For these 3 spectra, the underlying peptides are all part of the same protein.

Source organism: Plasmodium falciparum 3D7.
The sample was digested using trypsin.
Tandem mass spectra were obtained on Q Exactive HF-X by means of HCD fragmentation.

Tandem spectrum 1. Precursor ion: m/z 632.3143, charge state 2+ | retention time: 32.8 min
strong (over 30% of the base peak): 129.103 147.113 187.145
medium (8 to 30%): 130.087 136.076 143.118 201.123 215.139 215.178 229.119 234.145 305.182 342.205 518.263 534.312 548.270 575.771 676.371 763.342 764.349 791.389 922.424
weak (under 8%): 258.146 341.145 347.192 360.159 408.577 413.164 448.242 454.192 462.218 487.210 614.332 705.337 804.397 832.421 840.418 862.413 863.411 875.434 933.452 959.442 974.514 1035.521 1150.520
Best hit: IDLMDKGADASK
P(correct): 99%
Annotation:
mz,ion
129.103,y1-H2O
130.087,y1-NH3
147.113,y1
201.123,a2
229.119,b2
234.145,y2
305.182,y3
342.205,b3
360.159,int. DLM
518.263,y10²⁺
548.270,y6
575.771,y11²⁺
676.371,y7
791.389,y8
922.424,y9
959.442,b9
1035.521,y10
1150.520,y11

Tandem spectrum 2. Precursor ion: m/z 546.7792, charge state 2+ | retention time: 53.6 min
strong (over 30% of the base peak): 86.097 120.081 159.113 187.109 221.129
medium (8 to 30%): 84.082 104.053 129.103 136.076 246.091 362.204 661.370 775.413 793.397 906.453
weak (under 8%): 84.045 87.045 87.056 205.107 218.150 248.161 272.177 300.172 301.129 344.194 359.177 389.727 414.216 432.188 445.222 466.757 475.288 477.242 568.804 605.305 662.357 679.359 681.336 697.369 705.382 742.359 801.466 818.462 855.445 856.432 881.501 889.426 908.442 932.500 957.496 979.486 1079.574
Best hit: SVMNIWNTK
P(correct): 98%
Annotation:
mz,ion
84.082,Imm-K-NH3
86.097,Imm-L/I
87.056,Imm-N
104.053,Imm-M
129.103,y1-H2O
159.113,a2
187.109,b2
246.091,int. MN
248.161,y2
272.177,int. IW-CO
300.172,int. IW
301.129,int. WN
344.194,y3-H2O
359.177,int. MNI
362.204,y3
414.216,int. NIW
432.188,b4
445.222,y7-NH3²⁺
661.370,y5
775.413,y6
889.426,y7-NH3
906.453,y7

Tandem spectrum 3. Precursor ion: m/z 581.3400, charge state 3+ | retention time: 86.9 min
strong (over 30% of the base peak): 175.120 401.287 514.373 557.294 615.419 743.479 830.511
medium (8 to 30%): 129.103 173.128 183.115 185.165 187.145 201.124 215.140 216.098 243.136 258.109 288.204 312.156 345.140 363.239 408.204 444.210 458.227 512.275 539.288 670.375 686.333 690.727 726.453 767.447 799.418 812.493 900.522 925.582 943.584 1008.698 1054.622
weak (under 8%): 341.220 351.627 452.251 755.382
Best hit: LSEQVLELSQTILIR
P(correct): 99%
Annotation:
mz,ion
173.128,a2
175.120,y1
183.115,b2-H2O
187.145,int. TI-CO
201.124,b2
215.140,int. TI
216.098,int. SQ
243.136,int. LE
258.109,int. EQ
288.204,y2
312.156,b3-H2O
341.220,int. QVL
345.140,int. SEQ
363.239,y6-H2O²⁺
401.287,y3
444.210,int. SEQV
458.227,b4
514.373,y4
539.288,b5-H2O
557.294,b5
615.419,y5
670.375,b6
726.453,y6-NH3
743.479,y6
799.418,b7
812.493,y7-H2O
830.511,y7
925.582,y8-H2O
943.584,y8
1054.622,y9-H2O

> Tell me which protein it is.
Dynamin-like protein (PF3D7_1145400, Q8IHR4).

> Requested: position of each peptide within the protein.
IDLMDKGADASK (213-224), LSEQVLELSQTILIR (464-478), SVMNIWNTK (600-608).

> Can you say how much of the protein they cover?
4% (36 of 837 residues).